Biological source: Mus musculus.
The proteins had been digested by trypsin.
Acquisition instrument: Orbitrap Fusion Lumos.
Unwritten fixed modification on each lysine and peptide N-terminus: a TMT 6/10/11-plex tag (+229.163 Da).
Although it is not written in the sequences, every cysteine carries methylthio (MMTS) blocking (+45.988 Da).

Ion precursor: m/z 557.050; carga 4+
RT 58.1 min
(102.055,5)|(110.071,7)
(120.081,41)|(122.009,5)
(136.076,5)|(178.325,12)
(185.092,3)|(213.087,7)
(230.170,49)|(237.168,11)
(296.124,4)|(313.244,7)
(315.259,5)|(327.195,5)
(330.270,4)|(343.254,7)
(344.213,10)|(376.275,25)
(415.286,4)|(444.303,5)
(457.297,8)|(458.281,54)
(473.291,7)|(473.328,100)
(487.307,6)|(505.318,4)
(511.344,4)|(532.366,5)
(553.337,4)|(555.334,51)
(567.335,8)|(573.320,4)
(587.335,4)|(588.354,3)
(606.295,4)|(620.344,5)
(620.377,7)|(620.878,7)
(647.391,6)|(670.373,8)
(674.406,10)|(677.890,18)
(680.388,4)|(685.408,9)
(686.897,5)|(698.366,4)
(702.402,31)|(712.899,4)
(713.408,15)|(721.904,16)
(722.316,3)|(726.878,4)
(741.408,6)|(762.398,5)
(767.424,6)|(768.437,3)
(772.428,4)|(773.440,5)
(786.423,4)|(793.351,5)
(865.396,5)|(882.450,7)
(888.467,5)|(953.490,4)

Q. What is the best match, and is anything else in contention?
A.
- LDPFADGGKT[+79.9663]PDPK 99%

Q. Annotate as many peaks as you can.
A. y1 at 376.28, y2 at 473.33, y2²⁺ at 237.17, y3 at 588.35, y4 at 685.41, y9²⁺ at 726.88, y10²⁺ at 762.40, b1 at 343.25, b2 at 458.28, b3 at 555.33, b4 at 702.40, b5 at 773.44, b6 at 888.47, b9²⁺ at 680.39, y8-H3PO4²⁺ at 620.38, y9-H3PO4²⁺ at 677.89, y10-H3PO4²⁺ at 713.41, b10-H3PO4²⁺ at 721.90, a1 at 315.26, a4 at 674.41, internal DP-CO at 185.09, internal DP at 213.09, internal GK at 415.29, internal DGGK at 587.34, immonium F at 120.08, intact tag at 230.17, y8-H3PO4²⁺ 13C at 620.88

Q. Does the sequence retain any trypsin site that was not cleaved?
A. n = 1; after K9.